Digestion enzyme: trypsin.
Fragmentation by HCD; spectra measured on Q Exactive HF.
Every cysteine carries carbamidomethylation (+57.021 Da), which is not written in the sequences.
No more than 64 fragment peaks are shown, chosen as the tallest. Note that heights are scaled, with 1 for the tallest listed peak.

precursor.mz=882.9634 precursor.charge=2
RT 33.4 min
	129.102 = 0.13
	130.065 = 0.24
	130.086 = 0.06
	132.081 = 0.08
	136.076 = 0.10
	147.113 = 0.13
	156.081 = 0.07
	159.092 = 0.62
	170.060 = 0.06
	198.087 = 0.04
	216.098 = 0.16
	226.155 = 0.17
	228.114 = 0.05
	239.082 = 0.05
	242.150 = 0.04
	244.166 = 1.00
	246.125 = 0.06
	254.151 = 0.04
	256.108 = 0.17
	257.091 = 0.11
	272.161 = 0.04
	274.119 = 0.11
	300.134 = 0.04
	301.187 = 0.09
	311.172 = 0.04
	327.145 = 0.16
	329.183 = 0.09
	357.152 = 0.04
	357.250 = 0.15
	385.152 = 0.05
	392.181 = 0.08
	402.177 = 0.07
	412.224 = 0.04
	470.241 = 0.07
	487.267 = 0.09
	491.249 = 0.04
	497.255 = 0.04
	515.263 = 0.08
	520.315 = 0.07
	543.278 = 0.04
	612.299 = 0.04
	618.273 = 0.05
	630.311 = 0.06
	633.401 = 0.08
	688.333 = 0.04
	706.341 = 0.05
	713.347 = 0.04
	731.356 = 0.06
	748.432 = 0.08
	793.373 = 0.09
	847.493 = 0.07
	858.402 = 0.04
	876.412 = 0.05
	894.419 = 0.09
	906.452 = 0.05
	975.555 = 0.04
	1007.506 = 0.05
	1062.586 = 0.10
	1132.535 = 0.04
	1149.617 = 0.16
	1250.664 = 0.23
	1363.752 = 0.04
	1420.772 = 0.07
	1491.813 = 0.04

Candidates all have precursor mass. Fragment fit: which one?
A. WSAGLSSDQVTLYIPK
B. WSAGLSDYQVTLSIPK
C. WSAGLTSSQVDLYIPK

Answer: C, WSAGLTSSQVDLYIPK. b and y ions that find a matching peak: 13 for A, 10 for B and 18 for C.

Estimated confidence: firm
Assignments: y1+ 147.113, y2+ 244.166, y3+ 357.250, y4+ 520.315, y5+ 633.401, y6+ 748.432, y7+ 847.493, y8+ 975.555, y9+ 1062.586, y10+ 1149.617, y11+ 1250.664, y12+ 1363.752, y13+ 1420.772, y14+ 1491.813, b2+ 274.119, b4+ 402.177, b5+ 515.263, b11+ 1132.535, y1-H2O+ 129.102, y1-NH3+ 130.086, y2-H2O+ 226.155, b2-H2O+ 256.108, b3-H2O+ 327.145, b5-H2O+ 497.255, a2+ 246.125, a5+ 487.267, int(SQ-H2O) 198.087, int(SQ) 216.098, int(AGL) 242.150, int(GLT-H2O) 254.151, int(GLT) 272.161, int(SAGL) 329.183, int(DLY) 392.181, int(VDLY) 491.249, immonium Y 136.076, immonium W 159.092